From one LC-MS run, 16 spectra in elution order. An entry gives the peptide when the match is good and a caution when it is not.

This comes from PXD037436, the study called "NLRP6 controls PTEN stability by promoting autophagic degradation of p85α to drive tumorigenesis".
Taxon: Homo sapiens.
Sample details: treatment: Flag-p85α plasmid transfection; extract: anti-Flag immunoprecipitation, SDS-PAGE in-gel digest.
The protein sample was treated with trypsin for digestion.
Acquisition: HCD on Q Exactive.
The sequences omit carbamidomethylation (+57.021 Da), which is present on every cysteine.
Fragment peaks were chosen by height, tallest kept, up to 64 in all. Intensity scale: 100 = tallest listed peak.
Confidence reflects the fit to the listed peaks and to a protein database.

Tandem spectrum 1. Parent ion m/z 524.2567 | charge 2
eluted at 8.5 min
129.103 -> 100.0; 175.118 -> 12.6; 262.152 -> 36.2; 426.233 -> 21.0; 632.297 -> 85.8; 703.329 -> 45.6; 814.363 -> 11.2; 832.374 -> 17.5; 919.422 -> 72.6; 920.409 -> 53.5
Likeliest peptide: KSEAPSGESR
Match probability: 0.99
Peak labels:
mz,ion
175.12,y1
262.15,y2
632.30,y6
703.33,y7
832.37,y8
919.42,y9
814.36,y8-H2O

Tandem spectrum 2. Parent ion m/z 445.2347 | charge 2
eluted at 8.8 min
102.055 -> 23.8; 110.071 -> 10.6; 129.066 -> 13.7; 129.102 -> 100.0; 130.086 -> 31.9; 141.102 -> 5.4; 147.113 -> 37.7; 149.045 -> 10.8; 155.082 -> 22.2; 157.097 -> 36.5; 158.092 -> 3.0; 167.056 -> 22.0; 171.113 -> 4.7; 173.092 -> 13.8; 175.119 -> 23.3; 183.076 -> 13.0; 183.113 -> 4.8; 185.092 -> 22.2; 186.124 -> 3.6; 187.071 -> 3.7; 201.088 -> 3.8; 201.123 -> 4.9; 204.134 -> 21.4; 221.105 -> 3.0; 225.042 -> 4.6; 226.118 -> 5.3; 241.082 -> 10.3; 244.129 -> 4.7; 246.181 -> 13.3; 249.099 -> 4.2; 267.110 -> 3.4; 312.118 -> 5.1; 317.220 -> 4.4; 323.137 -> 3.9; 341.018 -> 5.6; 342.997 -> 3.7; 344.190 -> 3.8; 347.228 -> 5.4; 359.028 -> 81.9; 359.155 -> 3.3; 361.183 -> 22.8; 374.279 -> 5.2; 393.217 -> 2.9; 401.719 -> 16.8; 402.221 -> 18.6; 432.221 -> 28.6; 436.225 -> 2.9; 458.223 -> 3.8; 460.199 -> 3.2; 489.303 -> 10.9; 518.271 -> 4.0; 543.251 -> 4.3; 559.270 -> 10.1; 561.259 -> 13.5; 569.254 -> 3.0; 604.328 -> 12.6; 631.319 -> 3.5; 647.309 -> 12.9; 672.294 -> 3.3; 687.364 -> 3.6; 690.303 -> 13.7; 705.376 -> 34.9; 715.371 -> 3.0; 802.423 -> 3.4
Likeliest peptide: SPTDDKVK
Match probability: 0.99
Peak labels:
mz,ion
147.11,y1
246.18,y2
374.28,y3
489.30,y4
604.33,y5
705.38,y6
802.42,y7
401.72,y7(2+)
185.09,b2
129.10,y1-H2O
130.09,y1-NH3
687.36,y6-H2O
344.19,y6-H2O(2+)
157.10,a2
436.23,prec-H2O(2+)
359.16,int DDK
458.22,int DDKV

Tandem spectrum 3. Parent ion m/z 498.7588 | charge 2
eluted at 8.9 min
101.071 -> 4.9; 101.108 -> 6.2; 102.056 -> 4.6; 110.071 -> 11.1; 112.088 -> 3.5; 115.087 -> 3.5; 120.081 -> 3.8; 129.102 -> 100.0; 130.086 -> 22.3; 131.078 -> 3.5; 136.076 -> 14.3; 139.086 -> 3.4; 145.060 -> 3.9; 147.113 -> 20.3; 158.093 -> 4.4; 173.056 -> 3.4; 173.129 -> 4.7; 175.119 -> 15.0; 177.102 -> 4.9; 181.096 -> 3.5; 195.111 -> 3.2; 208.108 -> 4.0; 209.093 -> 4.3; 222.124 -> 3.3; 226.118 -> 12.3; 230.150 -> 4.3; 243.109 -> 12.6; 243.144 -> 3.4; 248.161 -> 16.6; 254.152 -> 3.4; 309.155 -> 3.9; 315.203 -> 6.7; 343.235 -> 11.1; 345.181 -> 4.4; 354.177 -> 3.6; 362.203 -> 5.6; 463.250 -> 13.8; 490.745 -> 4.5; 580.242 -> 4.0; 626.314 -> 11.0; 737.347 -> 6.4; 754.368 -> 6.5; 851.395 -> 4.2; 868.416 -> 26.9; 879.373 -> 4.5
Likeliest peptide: KNQYTNTK
Match probability: 0.99
Peak labels:
mz,ion
147.11,y1
248.16,y2
362.20,y3
463.25,y4
626.31,y5
754.37,y6
868.42,y7
243.14,b2
129.10,y1-H2O
130.09,y1-NH3
230.15,y2-H2O
345.18,y3-NH3
737.35,y6-NH3
851.40,y7-NH3
226.12,b2-NH3
354.18,b3-NH3
309.16,b5-H2O(2+)
101.11,a1
243.11,int NQ
101.07,immonium Q
136.08,immonium Y

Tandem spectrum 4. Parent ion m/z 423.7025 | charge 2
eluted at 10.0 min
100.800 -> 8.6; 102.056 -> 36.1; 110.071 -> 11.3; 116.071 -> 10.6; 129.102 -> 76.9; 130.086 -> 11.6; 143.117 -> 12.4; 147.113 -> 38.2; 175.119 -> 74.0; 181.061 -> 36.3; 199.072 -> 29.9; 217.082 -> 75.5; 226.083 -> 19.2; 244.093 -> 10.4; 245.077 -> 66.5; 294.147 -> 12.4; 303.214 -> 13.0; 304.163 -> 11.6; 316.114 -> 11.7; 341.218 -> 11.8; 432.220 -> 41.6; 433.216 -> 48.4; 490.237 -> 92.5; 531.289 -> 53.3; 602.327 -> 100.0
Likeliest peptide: DEAVQER
Match probability: 0.99
Peak labels:
mz,ion
175.12,y1
304.16,y2
432.22,y3
531.29,y4
602.33,y5
245.08,b2
316.11,b3
217.08,a2
102.06,immonium E

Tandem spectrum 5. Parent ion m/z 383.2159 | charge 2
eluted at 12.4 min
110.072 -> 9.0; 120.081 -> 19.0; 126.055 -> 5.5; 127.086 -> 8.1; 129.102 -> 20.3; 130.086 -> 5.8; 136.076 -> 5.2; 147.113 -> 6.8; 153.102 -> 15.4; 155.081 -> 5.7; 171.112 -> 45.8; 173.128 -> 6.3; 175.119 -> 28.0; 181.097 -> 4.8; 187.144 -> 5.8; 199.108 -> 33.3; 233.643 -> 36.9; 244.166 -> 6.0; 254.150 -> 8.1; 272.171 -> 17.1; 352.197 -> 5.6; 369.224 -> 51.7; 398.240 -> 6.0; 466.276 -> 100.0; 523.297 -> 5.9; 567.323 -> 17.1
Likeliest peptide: TPTPPPR
Match probability: 0.99
Peak labels:
mz,ion
175.12,y1
272.17,y2
369.22,y3
466.28,y4
233.64,y4(2+)
567.32,y5
199.11,b2
352.20,y3-NH3
181.10,b2-H2O
171.11,a2

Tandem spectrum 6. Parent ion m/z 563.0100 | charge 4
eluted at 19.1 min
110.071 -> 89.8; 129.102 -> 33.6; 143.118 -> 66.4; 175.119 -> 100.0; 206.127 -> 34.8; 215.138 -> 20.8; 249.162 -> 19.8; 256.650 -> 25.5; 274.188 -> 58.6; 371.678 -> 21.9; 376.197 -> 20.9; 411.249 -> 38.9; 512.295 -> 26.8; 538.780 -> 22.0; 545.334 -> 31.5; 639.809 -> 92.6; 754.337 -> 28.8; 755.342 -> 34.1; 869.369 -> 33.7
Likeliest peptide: VPRPPEREDSDNDDDTHVR
Match probability: 0.90
Peak labels:
mz,ion
175.12,y1
274.19,y2
411.25,y3
206.13,y3(2+)
512.30,y4
256.65,y4(2+)
371.68,y6(2+)
538.78,b9(2+)
639.81,b11(2+)
754.34,b13(2+)
869.37,b15(2+)
110.07,immonium H

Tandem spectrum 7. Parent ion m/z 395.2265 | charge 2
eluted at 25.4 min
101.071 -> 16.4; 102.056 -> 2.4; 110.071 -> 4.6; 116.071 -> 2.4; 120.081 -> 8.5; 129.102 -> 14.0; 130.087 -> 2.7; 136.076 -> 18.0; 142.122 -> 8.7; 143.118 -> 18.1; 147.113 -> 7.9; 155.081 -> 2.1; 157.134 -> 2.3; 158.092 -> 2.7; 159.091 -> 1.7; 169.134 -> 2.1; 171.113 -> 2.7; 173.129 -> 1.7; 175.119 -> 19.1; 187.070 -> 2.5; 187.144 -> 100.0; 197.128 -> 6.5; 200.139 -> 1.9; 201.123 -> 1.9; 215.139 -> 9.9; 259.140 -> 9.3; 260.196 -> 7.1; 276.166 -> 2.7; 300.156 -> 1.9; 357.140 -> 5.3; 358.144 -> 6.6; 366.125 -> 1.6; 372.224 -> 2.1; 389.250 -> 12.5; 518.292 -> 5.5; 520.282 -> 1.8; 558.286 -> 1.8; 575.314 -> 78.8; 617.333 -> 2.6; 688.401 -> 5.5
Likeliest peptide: TLGEITR
Match probability: 0.99
Peak labels:
mz,ion
175.12,y1
276.17,y2
389.25,y3
518.29,y4
575.31,y5
688.40,y6
215.14,b2
158.09,y1-NH3
259.14,y2-NH3
372.22,y3-NH3
558.29,y5-NH3
197.13,b2-H2O
187.14,a2
143.12,int LG-CO
171.11,int LG
187.07,int GE
300.16,int LGE
102.06,immonium E

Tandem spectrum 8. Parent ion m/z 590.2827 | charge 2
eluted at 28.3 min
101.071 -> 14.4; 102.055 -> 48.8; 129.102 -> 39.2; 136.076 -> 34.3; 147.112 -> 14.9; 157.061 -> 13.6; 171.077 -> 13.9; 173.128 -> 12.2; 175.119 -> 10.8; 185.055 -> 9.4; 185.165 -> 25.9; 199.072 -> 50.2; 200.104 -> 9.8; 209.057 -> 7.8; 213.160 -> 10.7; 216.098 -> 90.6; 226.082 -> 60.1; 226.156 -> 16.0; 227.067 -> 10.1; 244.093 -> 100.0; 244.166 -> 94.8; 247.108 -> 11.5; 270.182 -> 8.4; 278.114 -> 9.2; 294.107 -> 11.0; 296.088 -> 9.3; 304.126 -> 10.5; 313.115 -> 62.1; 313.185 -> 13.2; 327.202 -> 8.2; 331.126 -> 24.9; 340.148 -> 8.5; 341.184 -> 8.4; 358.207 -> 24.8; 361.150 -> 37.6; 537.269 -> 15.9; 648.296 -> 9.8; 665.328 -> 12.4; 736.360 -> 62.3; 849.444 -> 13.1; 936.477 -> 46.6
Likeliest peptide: QDSLM[Oxidation]AEELK
Match probability: 0.90
Peak labels:
mz,ion
147.11,y1
736.36,y6
849.44,y7
936.48,y8
244.09,b2
331.13,b3
129.10,y1-H2O
226.08,b2-H2O
227.07,b2-NH3
313.12,b3-H2O
101.07,a1
216.10,a2
102.06,immonium E

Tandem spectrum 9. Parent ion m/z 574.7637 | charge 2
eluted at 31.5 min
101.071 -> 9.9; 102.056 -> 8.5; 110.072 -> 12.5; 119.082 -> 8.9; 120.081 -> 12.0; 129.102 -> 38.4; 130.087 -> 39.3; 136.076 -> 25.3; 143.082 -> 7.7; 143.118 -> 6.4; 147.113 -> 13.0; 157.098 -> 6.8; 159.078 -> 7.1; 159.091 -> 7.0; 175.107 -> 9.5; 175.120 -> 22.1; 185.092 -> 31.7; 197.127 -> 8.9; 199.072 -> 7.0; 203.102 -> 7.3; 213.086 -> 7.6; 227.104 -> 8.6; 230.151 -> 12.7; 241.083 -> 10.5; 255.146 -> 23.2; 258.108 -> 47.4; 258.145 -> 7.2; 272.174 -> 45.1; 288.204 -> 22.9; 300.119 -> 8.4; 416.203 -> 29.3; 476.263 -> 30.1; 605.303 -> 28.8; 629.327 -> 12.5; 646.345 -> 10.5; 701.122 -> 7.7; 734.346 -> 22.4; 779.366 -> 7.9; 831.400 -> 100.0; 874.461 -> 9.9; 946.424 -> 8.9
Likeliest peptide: TTDPEEGFPR
Match probability: 0.99
Peak labels:
mz,ion
175.12,y1
272.17,y2
476.26,y4
605.30,y5
734.35,y6
831.40,y7
416.20,y7(2+)
946.42,y8
203.10,b2
255.15,y2-NH3
185.09,b2-H2O
300.12,b3-H2O
175.11,a2
213.09,int DP
227.10,int PE
102.06,immonium E
120.08,immonium F

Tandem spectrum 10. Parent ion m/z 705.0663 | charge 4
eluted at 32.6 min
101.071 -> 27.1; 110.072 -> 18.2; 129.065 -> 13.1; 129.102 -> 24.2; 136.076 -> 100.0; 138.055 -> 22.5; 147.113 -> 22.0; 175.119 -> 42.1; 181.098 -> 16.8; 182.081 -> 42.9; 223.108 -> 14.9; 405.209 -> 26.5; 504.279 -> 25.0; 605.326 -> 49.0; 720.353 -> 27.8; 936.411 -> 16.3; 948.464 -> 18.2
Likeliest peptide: YSTPTYTGGQSESHVQSASEDTVTER
Match probability: 0.60
Alternative assignments: none of these (prob. 0.40)
Peak labels:
mz,ion
175.12,y1
405.21,y3
504.28,y4
605.33,y5
720.35,y6
223.11,a2
101.07,immonium Q
110.07,immonium H
136.08,immonium Y

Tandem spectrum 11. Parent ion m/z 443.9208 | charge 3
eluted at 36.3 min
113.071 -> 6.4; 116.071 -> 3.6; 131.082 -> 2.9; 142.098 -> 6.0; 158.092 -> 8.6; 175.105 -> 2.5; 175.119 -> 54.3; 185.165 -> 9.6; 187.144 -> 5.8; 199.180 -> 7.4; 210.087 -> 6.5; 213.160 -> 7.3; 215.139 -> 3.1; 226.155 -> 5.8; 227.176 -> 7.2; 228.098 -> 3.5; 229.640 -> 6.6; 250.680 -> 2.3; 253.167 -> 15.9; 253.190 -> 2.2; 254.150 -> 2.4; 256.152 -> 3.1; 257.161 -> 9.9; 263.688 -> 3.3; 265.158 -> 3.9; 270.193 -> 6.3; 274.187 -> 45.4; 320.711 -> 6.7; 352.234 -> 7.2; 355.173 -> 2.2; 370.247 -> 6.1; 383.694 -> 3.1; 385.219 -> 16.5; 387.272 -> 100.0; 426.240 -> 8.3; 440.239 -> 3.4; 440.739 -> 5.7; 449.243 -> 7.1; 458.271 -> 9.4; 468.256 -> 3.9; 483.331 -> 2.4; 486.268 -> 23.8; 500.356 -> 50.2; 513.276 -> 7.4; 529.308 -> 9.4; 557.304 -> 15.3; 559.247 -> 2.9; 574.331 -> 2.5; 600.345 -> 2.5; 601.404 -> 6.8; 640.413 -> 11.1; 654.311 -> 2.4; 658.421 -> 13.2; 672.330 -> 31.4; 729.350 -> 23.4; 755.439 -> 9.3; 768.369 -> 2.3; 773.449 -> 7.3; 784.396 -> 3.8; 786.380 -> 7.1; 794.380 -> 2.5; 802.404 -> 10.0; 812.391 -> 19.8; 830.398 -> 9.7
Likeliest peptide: ADKGTGSNVILVR
Match probability: 0.90
Peak labels:
mz,ion
175.12,y1
274.19,y2
387.27,y3
500.36,y4
250.68,y4(2+)
830.40,b9
158.09,y1-NH3
257.16,y2-NH3
370.25,y3-NH3
483.33,y4-NH3
812.39,b9-H2O
802.40,a9
185.17,int VI-CO
199.18,int IL-CO
213.16,int VI
227.18,int IL

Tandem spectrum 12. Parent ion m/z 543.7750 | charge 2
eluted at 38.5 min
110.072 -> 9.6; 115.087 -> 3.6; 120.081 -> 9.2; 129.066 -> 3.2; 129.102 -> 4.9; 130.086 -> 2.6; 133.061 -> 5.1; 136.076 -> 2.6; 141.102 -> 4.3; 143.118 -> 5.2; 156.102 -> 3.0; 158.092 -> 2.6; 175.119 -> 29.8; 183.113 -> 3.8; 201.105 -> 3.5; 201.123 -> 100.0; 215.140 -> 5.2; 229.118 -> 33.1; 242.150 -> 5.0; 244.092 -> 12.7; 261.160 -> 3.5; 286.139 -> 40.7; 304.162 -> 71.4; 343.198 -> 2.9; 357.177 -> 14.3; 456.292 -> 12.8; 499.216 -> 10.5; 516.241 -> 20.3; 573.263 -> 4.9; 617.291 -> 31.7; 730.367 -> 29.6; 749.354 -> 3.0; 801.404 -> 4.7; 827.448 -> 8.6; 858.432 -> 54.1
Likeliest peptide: DLGALTPDER
Match probability: 0.99
Peak labels:
mz,ion
175.12,y1
304.16,y2
516.24,y4
617.29,y5
730.37,y6
801.40,y7
858.43,y8
229.12,b2
286.14,b3
357.18,b4
158.09,y1-NH3
499.22,y4-NH3
201.12,a2
129.07,int GA
215.14,int LT
242.15,int LGA
343.20,int GALT

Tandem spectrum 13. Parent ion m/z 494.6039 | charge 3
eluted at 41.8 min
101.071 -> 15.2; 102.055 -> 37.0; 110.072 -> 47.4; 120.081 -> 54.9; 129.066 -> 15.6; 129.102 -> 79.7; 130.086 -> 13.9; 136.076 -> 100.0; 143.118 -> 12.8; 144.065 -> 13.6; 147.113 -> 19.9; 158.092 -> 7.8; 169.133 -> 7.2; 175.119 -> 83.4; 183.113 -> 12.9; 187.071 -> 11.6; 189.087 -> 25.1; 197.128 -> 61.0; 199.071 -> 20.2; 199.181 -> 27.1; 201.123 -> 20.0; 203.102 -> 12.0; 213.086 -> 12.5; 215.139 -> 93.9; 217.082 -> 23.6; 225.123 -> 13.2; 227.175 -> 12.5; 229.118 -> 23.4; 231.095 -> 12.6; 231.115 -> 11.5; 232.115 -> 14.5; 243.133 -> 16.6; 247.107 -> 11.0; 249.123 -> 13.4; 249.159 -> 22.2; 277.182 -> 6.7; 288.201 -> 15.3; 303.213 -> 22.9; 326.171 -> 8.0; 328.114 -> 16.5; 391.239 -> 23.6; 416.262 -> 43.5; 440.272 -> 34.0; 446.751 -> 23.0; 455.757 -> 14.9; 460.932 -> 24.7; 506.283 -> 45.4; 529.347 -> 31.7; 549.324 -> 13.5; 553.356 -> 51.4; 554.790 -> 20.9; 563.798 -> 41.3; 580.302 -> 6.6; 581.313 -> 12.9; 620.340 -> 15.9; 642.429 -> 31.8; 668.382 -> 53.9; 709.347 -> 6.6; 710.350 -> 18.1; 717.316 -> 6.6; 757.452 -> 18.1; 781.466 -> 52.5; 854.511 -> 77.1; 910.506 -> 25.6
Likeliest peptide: ELLDTELDLHKR
Match probability: 0.99
Peak labels:
mz,ion
175.12,y1
303.21,y2
440.27,y3
553.36,y4
277.18,y4(2+)
668.38,y5
781.47,y6
391.24,y6(2+)
910.51,y7
455.76,y7(2+)
506.28,y8(2+)
563.80,y9(2+)
620.34,y10(2+)
243.13,b2
158.09,y1-NH3
446.75,y7-H2O(2+)
554.79,y9-H2O(2+)
225.12,b2-H2O
102.06,a1
215.14,a2
189.09,int DT-CO
199.07,int DT-H2O
199.18,int LL-CO
201.12,int LD-CO
203.10,int TE-CO
213.09,int TE-H2O
217.08,int DT
227.18,int LL
229.12,int LD
231.10,int TE
110.07,immonium H

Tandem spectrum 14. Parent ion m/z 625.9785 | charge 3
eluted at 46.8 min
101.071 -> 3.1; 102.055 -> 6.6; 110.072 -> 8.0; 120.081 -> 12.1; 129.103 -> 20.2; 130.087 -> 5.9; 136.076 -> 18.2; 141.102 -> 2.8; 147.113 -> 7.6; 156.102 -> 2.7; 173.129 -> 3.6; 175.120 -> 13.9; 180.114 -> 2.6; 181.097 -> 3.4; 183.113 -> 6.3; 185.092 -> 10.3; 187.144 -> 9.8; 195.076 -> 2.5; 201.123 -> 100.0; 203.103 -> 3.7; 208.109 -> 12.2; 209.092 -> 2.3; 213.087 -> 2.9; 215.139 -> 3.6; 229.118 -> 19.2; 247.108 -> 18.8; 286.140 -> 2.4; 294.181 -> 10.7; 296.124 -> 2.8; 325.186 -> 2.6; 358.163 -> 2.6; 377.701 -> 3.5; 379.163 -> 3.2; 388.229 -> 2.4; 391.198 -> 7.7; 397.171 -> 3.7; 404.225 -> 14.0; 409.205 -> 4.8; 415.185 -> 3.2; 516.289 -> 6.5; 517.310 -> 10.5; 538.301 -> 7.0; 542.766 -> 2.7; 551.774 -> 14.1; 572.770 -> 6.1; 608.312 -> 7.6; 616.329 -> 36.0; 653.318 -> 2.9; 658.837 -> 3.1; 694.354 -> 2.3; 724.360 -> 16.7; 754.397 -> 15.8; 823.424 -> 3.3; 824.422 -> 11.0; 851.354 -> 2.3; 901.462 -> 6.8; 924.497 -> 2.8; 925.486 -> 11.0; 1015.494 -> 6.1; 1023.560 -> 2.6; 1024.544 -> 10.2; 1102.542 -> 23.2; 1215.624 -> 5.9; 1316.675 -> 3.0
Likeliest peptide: DIETTTISNFHTQVNR
Match probability: 0.99
Peak labels:
mz,ion
175.12,y1
388.23,y3
516.29,y4
754.40,y6
377.70,y6(2+)
901.46,y7
1015.49,y8
1102.54,y9
551.77,y9(2+)
1215.62,y10
608.31,y10(2+)
1316.68,y11
658.84,y11(2+)
824.42,y14(2+)
229.12,b2
358.16,b3
542.77,y9-H2O(2+)
201.12,a2
185.09,int TT-H2O
187.14,int TI-CO
203.10,int TT
215.14,int TI
101.07,immonium Q
102.06,immonium E
110.07,immonium H
120.08,immonium F

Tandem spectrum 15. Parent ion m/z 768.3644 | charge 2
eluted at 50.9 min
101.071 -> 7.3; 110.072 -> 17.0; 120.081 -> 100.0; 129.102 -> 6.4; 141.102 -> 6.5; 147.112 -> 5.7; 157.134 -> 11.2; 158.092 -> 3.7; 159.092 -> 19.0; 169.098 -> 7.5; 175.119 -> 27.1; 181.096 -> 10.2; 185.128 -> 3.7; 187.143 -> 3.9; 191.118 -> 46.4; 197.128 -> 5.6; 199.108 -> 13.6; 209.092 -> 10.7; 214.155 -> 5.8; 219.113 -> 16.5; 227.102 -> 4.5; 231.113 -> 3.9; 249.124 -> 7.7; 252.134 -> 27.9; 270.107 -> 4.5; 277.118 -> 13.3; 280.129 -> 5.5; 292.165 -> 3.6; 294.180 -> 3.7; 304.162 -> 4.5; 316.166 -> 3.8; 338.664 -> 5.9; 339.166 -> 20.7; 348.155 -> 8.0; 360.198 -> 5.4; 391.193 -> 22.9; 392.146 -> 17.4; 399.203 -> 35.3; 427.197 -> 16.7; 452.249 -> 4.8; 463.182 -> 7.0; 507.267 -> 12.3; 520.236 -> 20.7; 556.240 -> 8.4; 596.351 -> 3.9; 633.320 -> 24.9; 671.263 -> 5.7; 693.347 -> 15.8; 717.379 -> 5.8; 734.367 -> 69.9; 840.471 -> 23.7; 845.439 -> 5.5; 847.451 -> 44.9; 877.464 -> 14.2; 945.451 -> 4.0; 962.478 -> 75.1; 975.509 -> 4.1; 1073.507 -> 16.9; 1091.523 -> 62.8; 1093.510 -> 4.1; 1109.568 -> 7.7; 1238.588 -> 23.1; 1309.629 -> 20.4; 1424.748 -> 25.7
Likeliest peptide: EPAFEDITLESER
Match probability: 0.99
Peak labels:
mz,ion
175.12,y1
304.16,y2
391.19,y3
520.24,y4
633.32,y5
734.37,y6
847.45,y7
962.48,y8
1091.52,y9
1238.59,y10
1309.63,y11
227.10,b2
158.09,y1-NH3
945.45,y8-NH3
1073.51,y9-H2O
209.09,b2-H2O
280.13,b3-H2O
427.20,b4-H2O
556.24,b5-H2O
671.26,b6-H2O
199.11,a2
141.10,int PA-CO
169.10,int PA
191.12,int AF-CO
219.11,int AF
249.12,int FE-CO
277.12,int FE
316.17,int PAF
348.16,int AFE
392.15,int FED
463.18,int AFED
120.08,immonium F

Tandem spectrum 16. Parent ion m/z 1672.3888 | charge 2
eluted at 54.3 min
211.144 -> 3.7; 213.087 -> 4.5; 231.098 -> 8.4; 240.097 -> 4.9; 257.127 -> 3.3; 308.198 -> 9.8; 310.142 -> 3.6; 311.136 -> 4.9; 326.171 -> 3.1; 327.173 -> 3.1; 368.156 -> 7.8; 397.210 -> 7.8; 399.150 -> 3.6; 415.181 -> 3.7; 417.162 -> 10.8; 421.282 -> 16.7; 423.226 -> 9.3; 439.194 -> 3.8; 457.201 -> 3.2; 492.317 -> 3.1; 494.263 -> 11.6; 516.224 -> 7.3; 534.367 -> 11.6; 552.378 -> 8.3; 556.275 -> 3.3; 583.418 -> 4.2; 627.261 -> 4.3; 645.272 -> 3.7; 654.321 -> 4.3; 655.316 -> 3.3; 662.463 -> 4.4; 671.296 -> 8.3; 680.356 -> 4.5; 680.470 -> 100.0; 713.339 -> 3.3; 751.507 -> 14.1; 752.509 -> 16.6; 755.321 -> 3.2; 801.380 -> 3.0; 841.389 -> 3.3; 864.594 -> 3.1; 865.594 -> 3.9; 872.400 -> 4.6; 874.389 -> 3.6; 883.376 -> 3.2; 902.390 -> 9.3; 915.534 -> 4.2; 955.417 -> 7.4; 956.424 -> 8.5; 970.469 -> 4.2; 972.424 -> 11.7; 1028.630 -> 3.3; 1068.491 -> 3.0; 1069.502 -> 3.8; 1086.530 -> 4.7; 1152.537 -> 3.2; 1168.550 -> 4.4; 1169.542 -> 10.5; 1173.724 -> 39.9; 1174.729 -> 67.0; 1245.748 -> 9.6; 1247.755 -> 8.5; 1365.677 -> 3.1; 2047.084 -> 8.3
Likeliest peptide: TEADVEQQALTLPDLAEQFAPPDIAPPLLIK
Match probability: 0.90
Peak labels:
mz,ion
583.42,y5
680.47,y6
751.51,y7
864.59,y8
1173.72,y11
231.10,b2
417.16,b4
645.27,b6
972.42,b9
213.09,b2-H2O
399.15,b4-H2O
627.26,b6-H2O
755.32,b7-H2O
883.38,b8-H2O
1068.49,b10-NH3
1168.55,b11-H2O
1169.54,b11-NH3
211.14,int LP
257.13,int QQ
308.20,int PPL
310.14,int PPD
326.17,int LPD
397.21,int PDLA
415.18,int EADV
421.28,int PPLL
423.23,int PPDI
457.20,int EQQA
494.26,int PPDIA
534.37,int PPLLI
1069.50,b10-NH3+i